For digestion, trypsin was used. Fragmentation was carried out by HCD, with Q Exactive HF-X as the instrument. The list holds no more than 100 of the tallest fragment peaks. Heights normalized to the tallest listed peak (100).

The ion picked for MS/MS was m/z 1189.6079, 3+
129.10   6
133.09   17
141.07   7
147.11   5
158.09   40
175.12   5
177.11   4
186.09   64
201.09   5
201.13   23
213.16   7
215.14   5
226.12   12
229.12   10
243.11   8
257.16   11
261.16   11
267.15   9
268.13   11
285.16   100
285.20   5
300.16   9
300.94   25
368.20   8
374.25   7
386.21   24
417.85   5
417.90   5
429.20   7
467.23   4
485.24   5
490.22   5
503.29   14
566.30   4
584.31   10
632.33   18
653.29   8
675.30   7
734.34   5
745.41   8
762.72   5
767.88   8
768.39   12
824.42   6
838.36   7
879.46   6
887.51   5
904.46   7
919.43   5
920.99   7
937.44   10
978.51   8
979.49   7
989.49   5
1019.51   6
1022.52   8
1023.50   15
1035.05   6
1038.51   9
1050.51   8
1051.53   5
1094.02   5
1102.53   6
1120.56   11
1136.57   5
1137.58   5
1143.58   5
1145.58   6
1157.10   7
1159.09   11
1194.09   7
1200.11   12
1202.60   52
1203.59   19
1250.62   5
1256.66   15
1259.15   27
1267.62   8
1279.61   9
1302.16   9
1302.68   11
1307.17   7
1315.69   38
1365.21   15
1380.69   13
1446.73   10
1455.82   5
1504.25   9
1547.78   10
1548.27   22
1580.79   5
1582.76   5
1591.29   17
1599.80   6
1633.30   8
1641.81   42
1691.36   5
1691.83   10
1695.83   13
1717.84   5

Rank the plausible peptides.
NAVTSSDYVLISLQTQEHSLTGAENYIEELNK (firm, 99%)

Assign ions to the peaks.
[(147.11, "y1"), (261.16, "y2"), (374.25, "y3"), (503.29, "y4"), (632.33, "y5"), (745.41, "y6"), (1022.52, "y8"), (1279.61, "y11"), (1380.69, "y12"), (1580.79, "y14"), (1717.84, "y15"), (1038.51, "y18^2"), (1102.53, "y19^2"), (1159.09, "y20^2"), (1202.60, "y21^2"), (1259.15, "y22^2"), (1315.69, "y23^2"), (1365.21, "y24^2"), (1446.73, "y25^2"), (1504.25, "y26^2"), (1547.78, "y27^2"), (1591.29, "y28^2"), (1641.81, "y29^2"), (1691.36, "y30^2"), (186.09, "b2"), (285.16, "b3"), (386.21, "b4"), (675.30, "b7"), (838.36, "b8"), (937.44, "b9"), (1050.51, "b10"), (1250.62, "b12"), (129.10, "y1-H2O"), (1094.02, "y19-NH3^2"), (1194.09, "y21-NH3^2"), (1307.17, "y23-NH3^2"), (1582.76, "y28-NH3^2"), (1633.30, "y29-NH3^2"), (267.15, "b3-H2O"), (268.13, "b3-NH3"), (368.20, "b4-H2O"), (919.43, "b9-H2O"), (1145.58, "b11-H2O"), (1200.11, "b23-NH3^2"), (158.09, "a2"), (257.16, "a3"), (201.09, "AE internal"), (201.13, "VT internal"), (213.16, "VL internal"), (215.14, "LT internal"), (467.23, "EHSL internal"), (1548.27, "y27^2 M+1")]

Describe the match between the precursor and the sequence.
The mass error is +16.7 ppm, as the calculated m/z is 1189.5881.

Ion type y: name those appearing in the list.
y1, y2, y3, y4, y5, y6, y8, y11, y12, y14, y15, y18, y19, y20, y21, y22, y23, y24, y25, y26, y27, y28, y29 and y30.

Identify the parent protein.
Replication-associated protein (C122C_0155, A0ABM9V4Y4, Leuconostoc gasicomitatum), residues 154 to 185.

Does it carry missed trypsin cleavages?
Missed cleavages: none.